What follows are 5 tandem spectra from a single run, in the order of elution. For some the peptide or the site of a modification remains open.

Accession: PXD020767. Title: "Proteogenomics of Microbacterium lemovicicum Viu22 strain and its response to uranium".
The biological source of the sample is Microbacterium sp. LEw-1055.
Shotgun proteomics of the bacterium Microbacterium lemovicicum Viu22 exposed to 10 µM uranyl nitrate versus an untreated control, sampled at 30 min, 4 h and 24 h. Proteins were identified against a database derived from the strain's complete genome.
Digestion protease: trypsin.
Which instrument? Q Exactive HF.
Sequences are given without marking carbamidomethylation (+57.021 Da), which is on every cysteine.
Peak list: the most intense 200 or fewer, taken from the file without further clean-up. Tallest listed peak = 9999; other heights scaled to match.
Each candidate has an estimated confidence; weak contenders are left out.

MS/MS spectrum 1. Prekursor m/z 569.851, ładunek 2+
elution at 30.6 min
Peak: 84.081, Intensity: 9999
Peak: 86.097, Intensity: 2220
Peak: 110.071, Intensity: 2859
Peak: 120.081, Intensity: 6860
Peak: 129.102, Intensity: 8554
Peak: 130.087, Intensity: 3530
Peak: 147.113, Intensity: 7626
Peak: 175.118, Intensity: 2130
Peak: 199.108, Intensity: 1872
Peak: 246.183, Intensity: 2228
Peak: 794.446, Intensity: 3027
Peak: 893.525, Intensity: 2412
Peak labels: 147.113: y1 +K, 246.183: y2 +V, 794.446: b8, 893.525: b9 +V, 129.102: y1-H2O, 130.087: y1-NH3, 84.081: imm K-NH3, 86.097: imm L/I
Best hit: VAERIPAGVVK
Confidence: highly likely, 90%
Explained intensity: 74%; Cleavages seen: 3 of 10

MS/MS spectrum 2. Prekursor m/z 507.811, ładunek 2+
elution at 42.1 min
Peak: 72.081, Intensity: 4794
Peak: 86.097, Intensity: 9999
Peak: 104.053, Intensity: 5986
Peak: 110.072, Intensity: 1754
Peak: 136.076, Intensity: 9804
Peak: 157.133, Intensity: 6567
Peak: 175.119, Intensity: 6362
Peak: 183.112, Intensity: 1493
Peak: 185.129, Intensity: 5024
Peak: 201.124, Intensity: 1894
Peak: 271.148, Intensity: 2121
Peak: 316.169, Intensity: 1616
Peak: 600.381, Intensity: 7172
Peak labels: 175.119: y1 +R, 600.381: y5, 185.129: b2 +AL, 316.169: b3 +M, 157.133: a2, 183.112: internal-SI-H2O, 201.124: internal-SI, 72.081: imm V, 86.097: imm L/I, 104.053: imm M
Best hit: ALMVPSIKR
Confidence: almost certain, 98%
Explained intensity: 79%; Cleavages seen: 4 of 8

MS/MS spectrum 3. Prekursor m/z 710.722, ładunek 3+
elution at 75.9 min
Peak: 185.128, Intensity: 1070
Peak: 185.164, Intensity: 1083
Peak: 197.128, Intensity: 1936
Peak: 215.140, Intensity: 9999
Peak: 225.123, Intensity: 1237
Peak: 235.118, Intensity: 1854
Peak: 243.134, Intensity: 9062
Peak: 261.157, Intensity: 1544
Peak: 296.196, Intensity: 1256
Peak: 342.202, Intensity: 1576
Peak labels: 261.157: y3 +GGK, 243.134: b2 +EL, 342.202: b3 +V, 225.123: b2-H2O, 215.140: a2, 185.128: internal-LA, 235.118: internal-PH
Best hit: ELVIPPHLAYGPAGGHFLGGK
Confidence: about even, 60%

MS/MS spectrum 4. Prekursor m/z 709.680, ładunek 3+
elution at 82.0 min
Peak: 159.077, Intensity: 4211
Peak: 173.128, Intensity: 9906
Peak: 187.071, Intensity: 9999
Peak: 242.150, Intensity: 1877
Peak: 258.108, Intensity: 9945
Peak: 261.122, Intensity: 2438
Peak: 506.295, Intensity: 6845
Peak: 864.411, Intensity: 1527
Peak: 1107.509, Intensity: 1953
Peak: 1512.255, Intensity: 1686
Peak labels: 506.295: y4, 864.411: y8, 187.071: b2 +DA, 258.108: b3 +A, 159.077: a2, 242.150: internal-AAV, 261.122: internal-PY
Best hit: DAAVAGLASTATYAGDADPYVK
Confidence: about even, 60%

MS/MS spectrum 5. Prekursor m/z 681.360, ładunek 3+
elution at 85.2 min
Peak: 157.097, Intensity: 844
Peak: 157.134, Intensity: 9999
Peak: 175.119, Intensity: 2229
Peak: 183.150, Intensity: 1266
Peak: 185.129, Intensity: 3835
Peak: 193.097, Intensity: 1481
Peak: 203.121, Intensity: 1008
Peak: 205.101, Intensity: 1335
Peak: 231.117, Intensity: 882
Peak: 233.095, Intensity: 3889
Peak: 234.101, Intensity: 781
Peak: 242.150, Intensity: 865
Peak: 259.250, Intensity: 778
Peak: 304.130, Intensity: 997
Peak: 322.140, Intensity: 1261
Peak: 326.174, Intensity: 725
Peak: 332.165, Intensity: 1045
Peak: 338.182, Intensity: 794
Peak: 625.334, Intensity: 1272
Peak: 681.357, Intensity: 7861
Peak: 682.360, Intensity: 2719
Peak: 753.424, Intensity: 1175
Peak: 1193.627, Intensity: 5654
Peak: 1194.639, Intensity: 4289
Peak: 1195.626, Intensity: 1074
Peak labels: 175.119: y1 +R, 625.334: y5, 753.424: y6 +K, 1193.627: y10, 185.129: b2 +AL, 242.150: b3 +G, 157.134: a2, 681.357: parent 3+, 203.121: internal-MV-CO, 205.101: internal-TM-CO, 231.117: internal-MV, 233.095: internal-TM, 304.130: internal-GYT-H2O, 322.140: internal-GYT, 326.174: internal-PLD, 332.165: internal-TMV, 234.101: internal-TM 13C, 1194.639: y10 13C
Best hit: ALGYTMVLPLDDKYSVTR
Confidence: highly likely, 90%
Explained intensity: 85%; Cleavages seen: 6 of 17